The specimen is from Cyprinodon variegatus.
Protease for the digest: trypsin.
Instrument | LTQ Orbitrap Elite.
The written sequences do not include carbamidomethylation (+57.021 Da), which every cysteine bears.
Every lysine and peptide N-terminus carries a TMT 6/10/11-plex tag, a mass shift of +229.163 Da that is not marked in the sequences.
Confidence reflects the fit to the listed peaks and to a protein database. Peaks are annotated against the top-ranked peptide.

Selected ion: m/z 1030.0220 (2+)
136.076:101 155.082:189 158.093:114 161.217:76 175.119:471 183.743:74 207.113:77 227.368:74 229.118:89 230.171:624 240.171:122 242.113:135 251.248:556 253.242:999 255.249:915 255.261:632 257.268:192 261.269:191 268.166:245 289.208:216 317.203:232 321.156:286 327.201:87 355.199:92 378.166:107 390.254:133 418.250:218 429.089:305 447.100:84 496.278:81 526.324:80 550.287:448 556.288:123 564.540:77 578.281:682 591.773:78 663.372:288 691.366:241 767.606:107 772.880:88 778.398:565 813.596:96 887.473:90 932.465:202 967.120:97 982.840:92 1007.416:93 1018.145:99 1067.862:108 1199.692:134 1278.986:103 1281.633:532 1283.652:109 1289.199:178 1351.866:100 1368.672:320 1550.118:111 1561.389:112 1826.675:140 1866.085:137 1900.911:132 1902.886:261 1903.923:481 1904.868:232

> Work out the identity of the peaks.
136.076 [imm Y]; 158.093 [y1-NH3]; 175.119 [y1]; 230.171 [whole tag]; 242.113 [internal SPG]; 268.166 [internal PGI]; 289.208 [a1]; 317.203 [b1]; 321.156 [y2-NH3]; 355.199 [internal ISPG]; 378.166 [internal TEF]; 390.254 [a2]; 418.250 [b2]; 496.278 [internal PGIVE]; 550.287 [a3]; 556.288 [y4]; 578.281 [b3]; 663.372 [a4]; 691.366 [b4]; 778.398 [b5]; 932.465 [b7]; 1281.633 [y11]; 1368.672 [y12]

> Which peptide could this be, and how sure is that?
STCISPGIVETEFAYR, probability 99%

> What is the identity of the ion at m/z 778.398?
The identity of the m/z 778.398 peak is b5: the first 5 residues (STCIS), charge 1+.

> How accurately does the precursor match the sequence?
The calculated m/z equals 1030.0220; accordingly, the error equals 0.0 ppm.